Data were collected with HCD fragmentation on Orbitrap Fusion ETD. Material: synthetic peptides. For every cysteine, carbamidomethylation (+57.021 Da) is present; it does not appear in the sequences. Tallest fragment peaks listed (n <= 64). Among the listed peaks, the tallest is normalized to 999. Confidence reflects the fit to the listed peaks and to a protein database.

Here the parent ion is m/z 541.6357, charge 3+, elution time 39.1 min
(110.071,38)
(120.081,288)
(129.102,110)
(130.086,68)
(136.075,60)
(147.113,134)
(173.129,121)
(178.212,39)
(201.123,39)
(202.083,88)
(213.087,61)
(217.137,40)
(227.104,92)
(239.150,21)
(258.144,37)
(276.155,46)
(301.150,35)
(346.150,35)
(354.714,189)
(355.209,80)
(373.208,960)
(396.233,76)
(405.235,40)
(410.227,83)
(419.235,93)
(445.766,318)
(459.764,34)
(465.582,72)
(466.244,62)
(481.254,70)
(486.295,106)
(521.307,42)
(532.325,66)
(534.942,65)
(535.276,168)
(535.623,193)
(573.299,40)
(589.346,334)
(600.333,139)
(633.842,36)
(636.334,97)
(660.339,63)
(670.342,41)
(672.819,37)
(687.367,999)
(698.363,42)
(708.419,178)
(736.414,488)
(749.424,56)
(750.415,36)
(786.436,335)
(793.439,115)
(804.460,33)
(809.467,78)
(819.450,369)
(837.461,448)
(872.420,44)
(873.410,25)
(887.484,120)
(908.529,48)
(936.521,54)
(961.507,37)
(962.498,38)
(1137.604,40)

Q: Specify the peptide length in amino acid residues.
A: Length: 14 residues.

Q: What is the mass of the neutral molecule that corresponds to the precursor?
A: 1621.885 Da, which is the difference m/z − 1.00728 multiplied by 3.

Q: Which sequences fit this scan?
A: VRLYGFTVSNIPEK (0.99)

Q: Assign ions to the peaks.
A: 687.367 -> y6+, 373.208 -> y3+, 736.414 -> b6+, 837.461 -> b7+, 819.450 -> b7-H2O+, 786.436 -> y7+, 589.346 -> b5+, 120.081 -> b2-NH3++, 708.419 -> a6+, 600.333 -> y5+, 147.113 -> y1+, 173.129 -> int. TV-CO, 887.484 -> y8+, 129.102 -> y1-H2O+, 486.295 -> y4+, 419.235 -> b7++, 227.104 -> int. PE, 202.083 -> int. SN, 410.227 -> b7-H2O++, 809.467 -> a7+, 130.086 -> y1-NH3+, 532.325 -> b4+, 136.075 -> immonium Y, 276.155 -> y2+, 670.342 -> y6-NH3+, 1137.604 -> b10+, 201.123 -> int. TV, 258.144 -> y2-H2O+, 301.150 -> int. VSN, 459.764 -> b8-H2O++, 239.150 -> b2-NH3+

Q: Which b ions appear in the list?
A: b4, b5, b6, b7 and b10.